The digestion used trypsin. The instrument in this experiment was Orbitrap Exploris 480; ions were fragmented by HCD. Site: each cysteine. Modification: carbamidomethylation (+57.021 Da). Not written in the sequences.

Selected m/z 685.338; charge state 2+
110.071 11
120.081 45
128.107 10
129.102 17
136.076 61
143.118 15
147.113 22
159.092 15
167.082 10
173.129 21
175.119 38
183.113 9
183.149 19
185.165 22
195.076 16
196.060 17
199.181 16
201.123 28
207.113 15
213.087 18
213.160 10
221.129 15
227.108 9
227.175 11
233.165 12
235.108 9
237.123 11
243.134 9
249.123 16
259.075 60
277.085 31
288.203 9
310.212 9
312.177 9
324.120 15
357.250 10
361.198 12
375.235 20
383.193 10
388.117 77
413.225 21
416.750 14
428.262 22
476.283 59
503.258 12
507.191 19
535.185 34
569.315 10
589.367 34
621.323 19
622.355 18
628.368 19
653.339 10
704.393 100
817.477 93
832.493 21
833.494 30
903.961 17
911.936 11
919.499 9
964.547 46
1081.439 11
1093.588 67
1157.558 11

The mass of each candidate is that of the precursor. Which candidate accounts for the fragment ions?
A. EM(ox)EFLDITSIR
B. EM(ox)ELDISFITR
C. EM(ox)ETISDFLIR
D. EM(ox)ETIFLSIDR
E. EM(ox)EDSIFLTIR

A - EM(ox)EFLDITSIR.

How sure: confident
Marked peaks: y6 (704.39); y7 (817.48); b3-H2O (388.12); y9 (1093.59); b2-H2O (259.08); y4 (476.28); y8 (964.55); imm. F (120.08); y1 (175.12); b4-H2O (535.19); y5 (589.37); b2 (277.09); internal SI (201.12); internal SI-CO (173.13); y3 (375.24); b2-CH4SO (213.09); p-CH4SO++ (653.34); y2 (288.20); internal SI-H2O (183.11)